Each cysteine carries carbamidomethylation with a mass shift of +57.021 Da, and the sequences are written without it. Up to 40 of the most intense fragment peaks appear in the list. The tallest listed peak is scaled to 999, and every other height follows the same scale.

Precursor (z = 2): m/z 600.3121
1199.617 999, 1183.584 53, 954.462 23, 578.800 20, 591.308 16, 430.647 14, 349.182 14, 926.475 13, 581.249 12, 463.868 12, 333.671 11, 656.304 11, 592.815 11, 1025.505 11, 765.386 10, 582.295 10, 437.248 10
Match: RFYSGTLEAR
Estimated confidence: 60%
Lower-ranked matches: none close
Observed mass: 1198.610 Da
Peak identities:
precursor+ 1199.617
b(8)+ 954.462
precursor-H2O++ 591.308
a(8)+ 926.475
b(9)+ 1025.505

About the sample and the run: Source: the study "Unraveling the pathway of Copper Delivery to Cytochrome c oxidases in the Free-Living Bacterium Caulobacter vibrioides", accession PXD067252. Origin (species): Caulobacter vibrioides NA1000. The sample: strain: NA1000; material: whole cells. Proteins were proteolysed with trypsin. Spectrometer: timsTOF Pro.